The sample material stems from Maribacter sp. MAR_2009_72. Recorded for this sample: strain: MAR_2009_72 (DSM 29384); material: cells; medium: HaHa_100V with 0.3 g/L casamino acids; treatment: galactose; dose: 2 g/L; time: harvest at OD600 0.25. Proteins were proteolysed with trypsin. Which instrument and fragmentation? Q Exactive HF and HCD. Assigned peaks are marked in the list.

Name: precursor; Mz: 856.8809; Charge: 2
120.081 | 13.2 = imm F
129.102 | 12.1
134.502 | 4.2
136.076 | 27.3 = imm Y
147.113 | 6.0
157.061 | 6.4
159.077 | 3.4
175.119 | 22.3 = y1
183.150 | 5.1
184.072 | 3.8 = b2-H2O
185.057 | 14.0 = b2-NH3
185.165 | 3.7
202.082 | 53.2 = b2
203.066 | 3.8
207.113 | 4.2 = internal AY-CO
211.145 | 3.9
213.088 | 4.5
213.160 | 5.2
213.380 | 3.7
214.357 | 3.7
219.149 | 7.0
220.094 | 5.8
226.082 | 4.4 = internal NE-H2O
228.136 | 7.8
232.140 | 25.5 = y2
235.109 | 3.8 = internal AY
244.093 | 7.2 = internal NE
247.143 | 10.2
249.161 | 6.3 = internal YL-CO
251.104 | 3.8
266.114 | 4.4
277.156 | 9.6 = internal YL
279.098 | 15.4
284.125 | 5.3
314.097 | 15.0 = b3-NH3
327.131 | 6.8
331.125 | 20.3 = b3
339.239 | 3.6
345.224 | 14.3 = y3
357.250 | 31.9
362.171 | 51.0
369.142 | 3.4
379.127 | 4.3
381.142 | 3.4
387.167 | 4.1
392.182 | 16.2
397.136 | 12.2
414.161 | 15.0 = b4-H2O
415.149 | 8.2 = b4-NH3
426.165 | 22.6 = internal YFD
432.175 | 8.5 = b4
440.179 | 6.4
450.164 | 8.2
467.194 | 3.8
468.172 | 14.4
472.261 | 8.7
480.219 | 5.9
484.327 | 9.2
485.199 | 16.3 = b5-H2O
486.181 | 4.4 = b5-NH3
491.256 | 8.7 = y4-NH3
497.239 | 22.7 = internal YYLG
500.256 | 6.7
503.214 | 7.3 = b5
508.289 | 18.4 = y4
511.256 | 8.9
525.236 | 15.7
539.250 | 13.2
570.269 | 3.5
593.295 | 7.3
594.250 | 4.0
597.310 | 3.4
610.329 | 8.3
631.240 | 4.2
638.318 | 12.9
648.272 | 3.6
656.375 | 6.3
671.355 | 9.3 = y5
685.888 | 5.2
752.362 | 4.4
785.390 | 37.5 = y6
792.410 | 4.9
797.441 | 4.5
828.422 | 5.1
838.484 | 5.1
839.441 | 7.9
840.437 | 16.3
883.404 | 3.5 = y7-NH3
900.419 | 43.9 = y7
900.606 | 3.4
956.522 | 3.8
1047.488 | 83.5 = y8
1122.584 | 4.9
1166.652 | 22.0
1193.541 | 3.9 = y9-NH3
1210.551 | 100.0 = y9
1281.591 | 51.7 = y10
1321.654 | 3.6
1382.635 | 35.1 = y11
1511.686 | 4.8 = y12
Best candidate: SNETAYFDNYYLGR
Conf.: secure
Mods: none | Calculated monoisotopic mass: 1711.7478 Da | Residues whose order the peaks leave open: S1-N2